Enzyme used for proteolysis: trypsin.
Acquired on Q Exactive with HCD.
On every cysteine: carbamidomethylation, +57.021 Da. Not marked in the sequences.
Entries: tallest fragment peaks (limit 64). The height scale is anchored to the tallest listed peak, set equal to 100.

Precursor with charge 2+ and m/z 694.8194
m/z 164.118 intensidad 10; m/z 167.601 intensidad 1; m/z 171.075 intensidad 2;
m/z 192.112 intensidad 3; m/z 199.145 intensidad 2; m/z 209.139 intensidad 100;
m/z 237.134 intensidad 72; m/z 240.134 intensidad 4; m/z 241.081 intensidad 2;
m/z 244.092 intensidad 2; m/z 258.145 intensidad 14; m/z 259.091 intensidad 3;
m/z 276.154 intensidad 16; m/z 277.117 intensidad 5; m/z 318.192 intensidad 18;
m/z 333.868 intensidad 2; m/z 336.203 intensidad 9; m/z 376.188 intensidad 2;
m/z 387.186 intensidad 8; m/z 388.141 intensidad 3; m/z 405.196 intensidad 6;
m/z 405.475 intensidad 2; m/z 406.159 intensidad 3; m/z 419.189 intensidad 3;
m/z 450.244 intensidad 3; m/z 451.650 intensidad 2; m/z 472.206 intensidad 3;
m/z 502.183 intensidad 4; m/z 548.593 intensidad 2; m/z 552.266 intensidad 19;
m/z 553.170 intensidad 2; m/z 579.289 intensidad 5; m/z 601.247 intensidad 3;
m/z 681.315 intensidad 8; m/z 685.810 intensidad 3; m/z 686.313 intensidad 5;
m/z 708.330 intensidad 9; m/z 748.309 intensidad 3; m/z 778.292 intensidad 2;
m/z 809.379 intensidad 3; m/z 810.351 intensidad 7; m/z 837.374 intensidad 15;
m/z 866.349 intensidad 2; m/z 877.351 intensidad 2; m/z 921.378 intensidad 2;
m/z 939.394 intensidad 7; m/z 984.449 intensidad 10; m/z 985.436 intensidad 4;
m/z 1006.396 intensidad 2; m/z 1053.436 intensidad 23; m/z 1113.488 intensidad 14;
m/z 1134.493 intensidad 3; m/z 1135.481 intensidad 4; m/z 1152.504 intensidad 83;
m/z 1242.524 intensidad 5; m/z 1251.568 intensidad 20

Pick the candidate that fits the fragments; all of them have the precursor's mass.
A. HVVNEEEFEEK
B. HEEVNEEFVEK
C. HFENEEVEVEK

A, peptide HVVNEEEFEEK. The b and y ion matches total 19 for A, 4 for B and 4 for C.

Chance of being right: 99%
Peak annotations: y2 (276.154); y3 (405.196); y4 (552.266); y5 (681.315); y6 (810.351); y7 (939.394); y8 (1053.436); y9 (1152.504); y10 (1251.568); b2 (237.134); b3 (336.203); b4 (450.244); b5 (579.289); b6 (708.330); b7 (837.374); b7 2+ (419.189); b8 (984.449); b9 (1113.488); b10 (1242.524); y2-H2O (258.145); y3-H2O (387.186); y7-H2O (921.378); y9-H2O (1134.493); y9-NH3 (1135.481); b3-H2O (318.192); a2 (209.139); a7 (809.379); p-H2O 2+ (685.810); p-NH3 2+ (686.313); internal-VV (199.145); internal-EE-H2O (241.081); internal-NE (244.092); internal-EE (259.091); internal-EF (277.117); internal-EEF (406.159); internal-VNEE (472.206)